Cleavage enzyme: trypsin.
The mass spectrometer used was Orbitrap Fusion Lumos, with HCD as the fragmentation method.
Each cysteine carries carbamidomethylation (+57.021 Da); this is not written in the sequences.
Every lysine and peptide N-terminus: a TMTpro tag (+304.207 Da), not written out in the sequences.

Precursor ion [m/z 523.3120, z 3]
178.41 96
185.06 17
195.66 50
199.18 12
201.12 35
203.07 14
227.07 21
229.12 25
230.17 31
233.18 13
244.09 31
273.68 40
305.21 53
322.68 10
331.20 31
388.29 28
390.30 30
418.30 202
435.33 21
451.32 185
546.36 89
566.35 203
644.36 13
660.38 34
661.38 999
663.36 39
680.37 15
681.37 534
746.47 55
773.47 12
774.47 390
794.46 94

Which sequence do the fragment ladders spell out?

Converting the precursor at m/z 523.3120 (3+) to neutral mass gives 1566.914 Da.

y-ion series, C-terminus onward, starting at 19.018 (water plus a proton):
y1 451.32: +432.30 = K(+304.21)
y2 566.35: +115.03 = D
y3 681.37: +115.02 = D
y4 794.46: +113.09 = L/I
Delta (MH+ - last y): 773.46 = a stretch that the mass alone does not identify

b series, N-terminal end first, starting from the mass of a proton (1.007):
b1 418.30: +417.29 = L/I with the terminal +304.21
b2 546.36: +128.06 = Q
b3 661.38: +115.02 = D
b4 774.47: +113.09 = L/I

Calculated mass 1566.911 Da; matched peptide IQDLIDDK. The masses do not tell L from I, so that choice is not read from the ladders.

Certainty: 99%
Fragment matches: 451.32 [y_1]; 566.35 [y_2]; 681.37 [y_3]; 794.46 [y_4]; 418.30 [b_1]; 546.36 [b_2]; 661.38 [b_3]; 774.47 [b_4]; 663.36 [y_3-18]; 644.36 [b_3-17]; 390.30 [a_1]; 746.47 [a_4]; 201.12 [internal-DL-28]; 229.12 [internal-DL]; 244.09 [internal-QD]; 305.21 [tag ion]